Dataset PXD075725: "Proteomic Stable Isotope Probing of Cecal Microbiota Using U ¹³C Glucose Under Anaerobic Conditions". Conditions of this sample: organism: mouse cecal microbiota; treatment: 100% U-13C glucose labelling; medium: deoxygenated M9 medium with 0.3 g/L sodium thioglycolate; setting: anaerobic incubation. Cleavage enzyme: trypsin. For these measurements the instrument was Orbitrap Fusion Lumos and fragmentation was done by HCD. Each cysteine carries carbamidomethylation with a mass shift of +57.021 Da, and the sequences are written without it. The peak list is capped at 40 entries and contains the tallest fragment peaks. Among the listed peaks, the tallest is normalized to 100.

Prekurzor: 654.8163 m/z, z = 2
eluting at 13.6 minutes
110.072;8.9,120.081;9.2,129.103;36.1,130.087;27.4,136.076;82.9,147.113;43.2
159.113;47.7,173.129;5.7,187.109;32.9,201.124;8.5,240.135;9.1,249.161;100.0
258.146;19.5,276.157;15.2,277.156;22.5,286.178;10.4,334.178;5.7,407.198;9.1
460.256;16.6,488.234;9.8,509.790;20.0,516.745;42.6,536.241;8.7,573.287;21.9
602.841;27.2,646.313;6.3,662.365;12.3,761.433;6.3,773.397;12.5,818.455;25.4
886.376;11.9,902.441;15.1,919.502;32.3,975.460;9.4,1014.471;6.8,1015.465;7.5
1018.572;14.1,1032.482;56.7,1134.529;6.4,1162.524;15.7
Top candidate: YLGPARDEMEK (confidence 99%)
PTMs: none
Calculated monoisotopic mass: 1307.6180 Da
Intensity explained: 65%
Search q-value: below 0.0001
Precursor neutral mass: 1307.618 Da
Interpreted peaks:
- 249.161: a2
- 136.076: immonium Y
- 1032.482: y9
- 147.113: y1
- 516.745: y9 2+
- 129.103: y1-H2O
- 130.087: y1-NH3
- 277.156: b2
- 573.287: y10 2+
- 258.146: y2-H2O
- 1162.524: b10
- 276.157: y2
- 902.441: b8
- 773.397: b7
- 488.234: y8 2+
- 975.460: y8
- 407.198: y3
- 536.241: y4
- 1015.465: b9-H2O
- 1014.471: y9-H2O
- 1134.529: a10
- 334.178: b3